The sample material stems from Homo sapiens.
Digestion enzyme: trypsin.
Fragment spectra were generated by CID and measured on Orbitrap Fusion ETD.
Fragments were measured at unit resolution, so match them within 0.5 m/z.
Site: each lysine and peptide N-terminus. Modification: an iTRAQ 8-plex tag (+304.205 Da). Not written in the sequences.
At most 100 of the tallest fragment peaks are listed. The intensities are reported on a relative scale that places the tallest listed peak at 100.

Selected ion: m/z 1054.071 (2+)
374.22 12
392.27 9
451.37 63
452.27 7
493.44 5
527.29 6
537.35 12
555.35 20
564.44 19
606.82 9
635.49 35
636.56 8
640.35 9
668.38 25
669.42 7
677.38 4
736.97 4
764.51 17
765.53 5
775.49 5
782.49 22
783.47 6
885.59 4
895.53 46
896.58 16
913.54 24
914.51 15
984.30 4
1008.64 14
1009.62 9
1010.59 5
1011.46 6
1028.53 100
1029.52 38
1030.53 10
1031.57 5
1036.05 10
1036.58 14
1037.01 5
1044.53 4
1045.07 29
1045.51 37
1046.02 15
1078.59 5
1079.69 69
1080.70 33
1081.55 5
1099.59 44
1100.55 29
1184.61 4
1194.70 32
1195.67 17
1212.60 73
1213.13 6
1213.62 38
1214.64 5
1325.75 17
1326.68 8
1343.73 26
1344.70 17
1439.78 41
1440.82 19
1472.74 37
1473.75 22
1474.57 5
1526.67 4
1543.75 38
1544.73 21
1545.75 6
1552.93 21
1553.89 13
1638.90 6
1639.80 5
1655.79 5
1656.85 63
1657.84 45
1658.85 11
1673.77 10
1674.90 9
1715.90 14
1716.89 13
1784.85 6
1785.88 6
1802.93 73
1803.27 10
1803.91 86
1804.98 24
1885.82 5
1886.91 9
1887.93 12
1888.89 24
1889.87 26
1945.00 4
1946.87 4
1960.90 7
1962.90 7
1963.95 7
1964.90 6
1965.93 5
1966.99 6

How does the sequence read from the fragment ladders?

Precursor m/z 1054.071 at 2+ works out to 2106.127 Da neutral mass.

y ions: C-terminus first, starting mass water plus a proton (19.018):
y1 451.37: +432.35 = K(+304.21)
y2 564.44: +113.07 = L/I
y3 635.49: +71.05 = A
y4 764.51: +129.02 = E
y5 895.53: +131.02 = M
y6 1008.64: +113.11 = L/I
y7 1079.69: +71.05 = A
y8 1194.70: +115.01 = D
y9 1325.75: +131.05 = M
y10 1439.78: +114.03 = N
y11 1552.93: +113.15 = L/I
y12 1715.90: +162.97 = Y
Final y -> MH+: 391.23 = S with the terminal +304.21

b series, N-terminal end first, starting from the mass of a proton (1.007):
b1 392.27: +391.26 = S with the terminal +304.21
b2 555.35: +163.08 = Y
b3 668.38: +113.03 = L/I
b4 782.49: +114.11 = N
b5 913.54: +131.05 = M
b6 1028.53: +114.99 = D
b7 1099.59: +71.06 = A
b8 1212.60: +113.01 = L/I
b9 1343.73: +131.13 = M
b10 1472.74: +129.01 = E
b11 1543.75: +71.01 = A
b12 1656.85: +113.10 = L/I
Mass difference, last b ion to MH+ minus H2O: 432.27 = K(+304.21)

Matched peptide: SYLNMDAIMEAIK. Calculated mass: 2106.131 Da. Caveat: nothing in these steps tells L from I.

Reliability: 0.99
Peak annotations:
- b6, 1028.53
- b8, 1212.60
- y7, 1079.69
- b12, 1656.85
- y1, 451.37
- y5, 895.53
- b12+i, 1657.84
- b7, 1099.59
- y10, 1439.78
- b11, 1543.75
- b6+i, 1029.52
- p-H2O^2, 1045.51
- b10, 1472.74
- y3, 635.49
- y7+i, 1080.70
- y8, 1194.70
- b7+i, 1100.55
- b9, 1343.73
- b3, 668.38
- b5, 913.54
- b4, 782.49
- b10+i, 1473.75
- y11, 1552.93
- b11+i, 1544.73
- b2, 555.35
- y10+i, 1440.82
- y2, 564.44
- y9, 1325.75
- y4, 764.51
- b9+i, 1344.70
- y5+i, 896.58
- b5+i, 914.51
- y6, 1008.64
- y12, 1715.90
- y11+i, 1553.89
- y12+i, 1716.89
- b2-H2O, 537.35
- b1, 392.27
- y6+i, 1009.62
- a3, 640.35
- y3+i, 636.56
- b3+i, 669.42
- y1+i, 452.27
- b6-NH3, 1011.46
- b4+i, 783.47
- a2, 527.29
- b12-H2O, 1638.90
- a5, 885.59
- b11-NH3, 1526.67
- a8, 1184.61